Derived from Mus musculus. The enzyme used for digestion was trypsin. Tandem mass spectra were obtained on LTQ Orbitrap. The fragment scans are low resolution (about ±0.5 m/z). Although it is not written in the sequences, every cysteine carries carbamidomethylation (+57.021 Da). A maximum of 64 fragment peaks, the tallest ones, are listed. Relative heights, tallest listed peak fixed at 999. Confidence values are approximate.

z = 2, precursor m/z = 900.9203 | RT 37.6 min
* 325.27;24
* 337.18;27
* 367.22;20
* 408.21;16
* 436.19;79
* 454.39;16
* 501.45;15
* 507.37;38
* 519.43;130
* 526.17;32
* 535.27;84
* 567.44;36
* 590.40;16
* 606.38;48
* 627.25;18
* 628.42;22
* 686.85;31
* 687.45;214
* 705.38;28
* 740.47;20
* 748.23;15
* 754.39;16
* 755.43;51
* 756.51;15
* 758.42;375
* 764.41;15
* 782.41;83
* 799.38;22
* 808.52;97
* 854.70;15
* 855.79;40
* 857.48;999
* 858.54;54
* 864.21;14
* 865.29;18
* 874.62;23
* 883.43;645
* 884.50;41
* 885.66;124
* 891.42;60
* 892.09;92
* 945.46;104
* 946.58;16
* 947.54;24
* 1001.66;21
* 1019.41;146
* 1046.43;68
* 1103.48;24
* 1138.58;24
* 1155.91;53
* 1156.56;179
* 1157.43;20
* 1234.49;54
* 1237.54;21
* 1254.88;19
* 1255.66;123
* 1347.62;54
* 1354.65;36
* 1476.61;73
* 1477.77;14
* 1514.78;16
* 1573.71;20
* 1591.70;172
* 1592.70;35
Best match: GQTCVVHYTGMLEDGK(+6.02)
Reliability: firm, 99%
Chemical formula: C69[13C]6H119N21O26S2
Calculated monoisotopic mass: 1799.8278 Da
Intensity explained: 34%
Bond coverage: 12 of 15
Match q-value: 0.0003
Protein's organism: Mus musculus
Order not shown by the fragments: G1-Q2, T3-C4, G15-K16
Labelled peaks:
325.27 → y3
567.44 → y5
755.43 → y7
1019.41 → y9
1156.56 → y10
1255.66 → y11
1354.65 → y12
808.52 → y14²⁺
782.41 → b7
945.46 → b8
1046.43 → b9
1103.48 → b10
1234.49 → b11
1347.62 → b12
1476.61 → b13
1591.70 → b14
436.19 → y4-H2O
1138.58 → y10-H2O
1237.54 → y11-H2O
799.38 → y14-H2O²⁺
764.41 → b7-H2O
1573.71 → b14-H2O
892.09 → prec-H2O²⁺
756.51 → y7 13C
946.58 → b8 13C
1157.43 → y10 13C
1477.77 → b13 13C
1592.70 → b14 13C